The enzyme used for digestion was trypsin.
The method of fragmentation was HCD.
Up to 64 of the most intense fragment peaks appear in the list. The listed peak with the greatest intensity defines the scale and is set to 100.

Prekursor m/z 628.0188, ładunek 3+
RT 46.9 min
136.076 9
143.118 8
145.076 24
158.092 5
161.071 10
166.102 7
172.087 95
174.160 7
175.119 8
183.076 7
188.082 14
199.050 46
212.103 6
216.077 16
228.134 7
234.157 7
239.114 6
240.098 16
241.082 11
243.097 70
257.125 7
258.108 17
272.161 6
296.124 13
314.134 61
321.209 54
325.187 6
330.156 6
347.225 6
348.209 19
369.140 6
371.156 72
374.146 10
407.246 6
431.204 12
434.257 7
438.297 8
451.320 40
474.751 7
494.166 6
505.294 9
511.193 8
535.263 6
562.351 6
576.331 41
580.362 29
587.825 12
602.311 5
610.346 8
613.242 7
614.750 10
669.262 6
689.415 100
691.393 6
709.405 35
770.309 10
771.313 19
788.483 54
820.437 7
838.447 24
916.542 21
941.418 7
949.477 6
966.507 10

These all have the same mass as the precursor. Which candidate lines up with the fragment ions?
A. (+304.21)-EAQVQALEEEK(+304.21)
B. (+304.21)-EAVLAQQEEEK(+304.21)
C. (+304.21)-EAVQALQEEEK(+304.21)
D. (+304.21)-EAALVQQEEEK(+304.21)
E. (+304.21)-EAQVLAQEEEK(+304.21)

Choice D, (+304.21)-EAALVQQEEEK(+304.21). Matched b and y ions: 6 for A, 9 for B, 8 for C, 11 for D and 8 for E.

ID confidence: 0.99
Assignments: 451.320 is y1, 580.362 is y2, 709.405 is y3, 838.447 is y4, 966.507 is y5, 434.257 is b1, 505.294 is b2, 576.331 is b3, 689.415 is b4, 788.483 is b5, 916.542 is b6, 562.351 is y2-18, 691.393 is y3-18, 820.437 is y4-18, 949.477 is y5-17, 474.751 is y5-18(2+)